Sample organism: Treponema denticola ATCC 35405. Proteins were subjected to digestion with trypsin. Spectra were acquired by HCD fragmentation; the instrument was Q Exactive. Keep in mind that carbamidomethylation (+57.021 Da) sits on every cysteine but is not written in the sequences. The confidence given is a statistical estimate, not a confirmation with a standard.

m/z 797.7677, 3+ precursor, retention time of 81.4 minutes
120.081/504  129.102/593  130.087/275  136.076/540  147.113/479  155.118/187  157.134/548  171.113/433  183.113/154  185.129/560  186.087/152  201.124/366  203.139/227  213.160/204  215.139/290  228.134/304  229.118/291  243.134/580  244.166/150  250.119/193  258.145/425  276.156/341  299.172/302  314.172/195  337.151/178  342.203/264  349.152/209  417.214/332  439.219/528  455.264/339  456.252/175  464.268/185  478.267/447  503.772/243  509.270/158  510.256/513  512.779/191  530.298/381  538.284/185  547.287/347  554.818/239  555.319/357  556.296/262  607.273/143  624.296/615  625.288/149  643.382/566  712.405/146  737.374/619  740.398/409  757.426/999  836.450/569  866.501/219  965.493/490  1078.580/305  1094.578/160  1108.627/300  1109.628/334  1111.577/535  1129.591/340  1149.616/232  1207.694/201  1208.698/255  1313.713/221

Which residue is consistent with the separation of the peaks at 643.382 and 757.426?
For a gap of 114.044, the match is asparagine (N), with residue mass 114.043.

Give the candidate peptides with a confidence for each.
{"(+26.02)-KFDIINPTSSLALEVLNAYEK": "90%"}

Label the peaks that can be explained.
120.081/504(imm(F))  129.102/593(y1-18)  130.087/275(y1-17)  136.076/540(imm(Y))  147.113/479(y1)  155.118/187(b1)  157.134/548(LA-28 internal)  171.113/433(?)  183.113/154(SL-18 internal)  185.129/560(LA internal)  186.087/152(NA internal)  201.124/366(SL internal)  203.139/227(?)  213.160/204(VL internal)  215.139/290(LE-28 internal)  228.134/304(IN internal)  229.118/291(DI internal)  243.134/580(LE internal)  244.166/150(?)  250.119/193(?)  258.145/425(y2-18)  276.156/341(y2)  299.172/302(LNA internal)  314.172/195(ALE internal)  337.151/178(?)  342.203/264(DII internal)  349.152/209(NAY internal)  417.214/332(b3)  439.219/528(y3)  455.264/339(?)  456.252/175(?)  464.268/185(?)  478.267/447(b8^2)  503.772/243(?)  509.270/158(?)  510.256/513(y4)  512.779/191(b9-18^2)  530.298/381(b4)  538.284/185(?)  547.287/347(?)  554.818/239(?)  555.319/357(?)  556.296/262(b10-18^2)  607.273/143(y5-17)  624.296/615(y5)  625.288/149(?)  643.382/566(b5)  712.405/146(?)  737.374/619(?)  740.398/409(b6-17)  757.426/999(b6)  836.450/569(y7)  866.501/219(?)  965.493/490(y8)  1078.580/305(y9)  1094.578/160(?)  1108.627/300(?)  1109.628/334(?)  1111.577/535(b10-18)  1129.591/340(b10)  1149.616/232(y10)  1207.694/201(?)  1208.698/255(?)  1313.713/221(b12)

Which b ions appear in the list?
b1, b3, b4, b5, b6, b8, b10 and b12.

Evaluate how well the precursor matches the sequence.
Calc. m/z 797.7651, error +3.3 ppm.

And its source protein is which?
HEAT repeat domain-containing protein (TDE_2349, Q73K73), residues 168 to 188.

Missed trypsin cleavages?
Uncut after K1; total 1.